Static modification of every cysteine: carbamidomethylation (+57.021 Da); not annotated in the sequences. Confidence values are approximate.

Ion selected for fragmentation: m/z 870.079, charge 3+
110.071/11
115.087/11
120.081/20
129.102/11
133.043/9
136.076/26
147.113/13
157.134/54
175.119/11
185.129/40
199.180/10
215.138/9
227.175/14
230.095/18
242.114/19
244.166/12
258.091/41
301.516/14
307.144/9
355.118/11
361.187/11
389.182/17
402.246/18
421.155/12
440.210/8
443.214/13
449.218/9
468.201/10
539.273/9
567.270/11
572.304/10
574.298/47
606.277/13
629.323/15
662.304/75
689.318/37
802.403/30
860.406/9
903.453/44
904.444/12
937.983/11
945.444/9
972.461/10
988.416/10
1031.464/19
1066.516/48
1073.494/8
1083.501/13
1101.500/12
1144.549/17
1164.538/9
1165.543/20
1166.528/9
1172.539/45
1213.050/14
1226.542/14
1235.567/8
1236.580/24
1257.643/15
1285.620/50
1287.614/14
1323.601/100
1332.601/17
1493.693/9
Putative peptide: ALEEYLVCHGIPCYTLDGDNIR
Estimated probability: 0.99
Chemical formula: C113H174N30O37S2
Theoretical neutral mass: 2607.2098 Da
Bond coverage: 15 of 21
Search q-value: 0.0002
Ions assigned:
110.071/11 <immonium H>
115.087/11 <unknown>
120.081/20 <unknown>
129.102/11 <unknown>
133.043/9 <immonium C(cam)>
136.076/26 <immonium Y>
147.113/13 <unknown>
157.134/54 <a2>
175.119/11 <y1>
185.129/40 <b2>
199.180/10 <unknown>
215.138/9 <TL internal>
227.175/14 <unknown>
230.095/18 <PC-CO internal>
242.114/19 <unknown>
244.166/12 <unknown>
258.091/41 <PC internal>
301.516/14 <unknown>
307.144/9 <unknown>
355.118/11 <CHG internal>
361.187/11 <unknown>
389.182/17 <unknown>
402.246/18 <y3>
421.155/12 <PCY internal>
440.210/8 <unknown>
443.214/13 <b4>
449.218/9 <unknown>
468.201/10 <CHGI internal>
539.273/9 <unknown>
567.270/11 <unknown>
572.304/10 <unknown>
574.298/47 <y5>
606.277/13 <b5>
629.323/15 <unknown>
662.304/75 <y11++>
689.318/37 <y6>
802.403/30 <y7>
860.406/9 <unknown>
903.453/44 <y8>
904.444/12 <unknown>
937.983/11 <unknown>
945.444/9 <y16++>
972.461/10 <unknown>
988.416/10 <unknown>
1031.464/19 <unknown>
1066.516/48 <y9>
1073.494/8 <unknown>
1083.501/13 <y18++>
1101.500/12 <unknown>
1144.549/17 <a10>
1164.538/9 <unknown>
1165.543/20 <unknown>
1166.528/9 <unknown>
1172.539/45 <b10>
1213.050/14 <unknown>
1226.542/14 <y10>
1235.567/8 <unknown>
1236.580/24 <unknown>
1257.643/15 <unknown>
1285.620/50 <b11>
1287.614/14 <unknown>
1323.601/100 <y11>
1332.601/17 <unknown>
1493.693/9 <y13>

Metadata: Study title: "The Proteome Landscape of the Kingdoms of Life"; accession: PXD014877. Sample details: organism: Gallus gallus; fraction: high-pH fraction 7. Proteins were proteolysed with trypsin. Instrument: Q Exactive; fragmentation: HCD.